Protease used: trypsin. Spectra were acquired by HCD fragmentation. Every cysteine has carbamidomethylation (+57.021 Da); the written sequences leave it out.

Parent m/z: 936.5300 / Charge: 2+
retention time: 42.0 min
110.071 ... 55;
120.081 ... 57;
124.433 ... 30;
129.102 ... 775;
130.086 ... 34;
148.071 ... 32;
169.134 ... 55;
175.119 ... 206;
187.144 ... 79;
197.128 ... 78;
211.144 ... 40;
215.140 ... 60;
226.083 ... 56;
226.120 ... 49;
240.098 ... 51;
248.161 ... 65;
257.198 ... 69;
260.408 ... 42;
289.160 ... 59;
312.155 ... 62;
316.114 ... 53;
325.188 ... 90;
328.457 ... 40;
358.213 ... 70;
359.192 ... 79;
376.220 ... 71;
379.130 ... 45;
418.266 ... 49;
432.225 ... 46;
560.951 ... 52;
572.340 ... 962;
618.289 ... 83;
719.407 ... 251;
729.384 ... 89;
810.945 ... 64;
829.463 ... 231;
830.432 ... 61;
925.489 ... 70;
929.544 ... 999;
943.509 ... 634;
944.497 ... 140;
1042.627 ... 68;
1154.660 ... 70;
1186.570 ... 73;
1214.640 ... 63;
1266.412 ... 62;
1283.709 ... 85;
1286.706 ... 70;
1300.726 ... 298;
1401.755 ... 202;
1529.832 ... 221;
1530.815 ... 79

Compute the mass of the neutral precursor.
1871.045 Da; that is (m/z − 1.00728) times 2.

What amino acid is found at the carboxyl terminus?
The residue is lysine (K).

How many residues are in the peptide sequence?
16 residues long.

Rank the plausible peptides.
TLKKDEDIPLFPVQTK
Certainty: 0.99

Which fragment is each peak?
248.161 is y(2); 376.220 is y(3); 572.340 is y(5); 719.407 is y(6); 929.544 is y(8); 1042.627 is y(9); 1286.706 is y(11); 1529.832 is y(13); 829.463 is y(14)++; 215.140 is b(2); 830.432 is b(7); 943.509 is b(8); 1300.726 is b(11); 129.102 is y(1)-H2O; 130.086 is y(1)-NH3; 358.213 is y(3)-H2O; 359.192 is y(3)-NH3; 197.128 is b(2)-H2O; 925.489 is b(8)-H2O; 1283.709 is b(11)-NH3; 187.144 is a(2); 211.144 is internal IP; 257.198 is internal KK; 325.188 is internal PVQ; 120.081 is immonium F